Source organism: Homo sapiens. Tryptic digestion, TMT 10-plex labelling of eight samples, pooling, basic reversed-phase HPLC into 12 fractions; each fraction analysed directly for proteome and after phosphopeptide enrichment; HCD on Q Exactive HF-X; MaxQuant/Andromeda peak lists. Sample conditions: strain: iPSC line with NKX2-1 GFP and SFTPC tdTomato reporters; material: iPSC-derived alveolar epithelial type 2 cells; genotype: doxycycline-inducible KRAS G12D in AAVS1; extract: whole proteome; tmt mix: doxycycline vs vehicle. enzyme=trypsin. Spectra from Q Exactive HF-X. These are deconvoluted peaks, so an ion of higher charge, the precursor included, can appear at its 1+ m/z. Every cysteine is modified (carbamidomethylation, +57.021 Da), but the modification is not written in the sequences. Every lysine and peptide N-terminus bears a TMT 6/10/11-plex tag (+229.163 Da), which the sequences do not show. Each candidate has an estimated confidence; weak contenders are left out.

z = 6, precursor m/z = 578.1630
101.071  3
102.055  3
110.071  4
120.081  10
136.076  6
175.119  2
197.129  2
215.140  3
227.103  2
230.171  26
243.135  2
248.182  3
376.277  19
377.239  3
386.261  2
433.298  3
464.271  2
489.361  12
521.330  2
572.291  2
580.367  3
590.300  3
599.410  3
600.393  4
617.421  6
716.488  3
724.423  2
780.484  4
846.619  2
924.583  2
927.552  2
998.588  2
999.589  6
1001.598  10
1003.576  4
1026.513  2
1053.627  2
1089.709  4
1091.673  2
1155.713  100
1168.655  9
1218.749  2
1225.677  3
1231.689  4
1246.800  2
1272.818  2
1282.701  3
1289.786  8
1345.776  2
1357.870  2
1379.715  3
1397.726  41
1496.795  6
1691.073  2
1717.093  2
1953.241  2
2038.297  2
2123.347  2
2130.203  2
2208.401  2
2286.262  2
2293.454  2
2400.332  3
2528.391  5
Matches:
#1 IRPTVQEDGGDVIYKGFEDGIVQLK (very strong)
Modified residues: only the fixed ones
Molecular formula: C148[13C]12H258N35[15N]3O46
Theoretical neutral mass: 3462.9331 Da
Share of listed intensity explained: 43%
Bonds covered: 12 of 24
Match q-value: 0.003
From protein: NFU1 iron-sulfur cluster scaffold homolog, mitochondrial (NFU1, Q9UMS0)
Position in protein: 181-205
Order taken from the database: I1-Q6, I13-K15, G16-I21
Interpreted peaks: 1397.73 (b11+), 230.17 (cleaved tag), 376.28 (y1+), 489.36 (y2+), 120.08 (imm F), 1168.66 (b8+), 136.08 (imm Y), 617.42 (y3+), 1496.80 (b12+), 600.39 (y3-NH3+), 1379.72 (b11-H2O+), 716.49 (y4+), 1282.70 (b10+), 599.41 (y3-H2O+), 102.06 (imm E), 101.07 (imm Q), 1225.68 (b9+), 924.58 (b6+), 2130.20 (b15+), 1053.63 (b7+)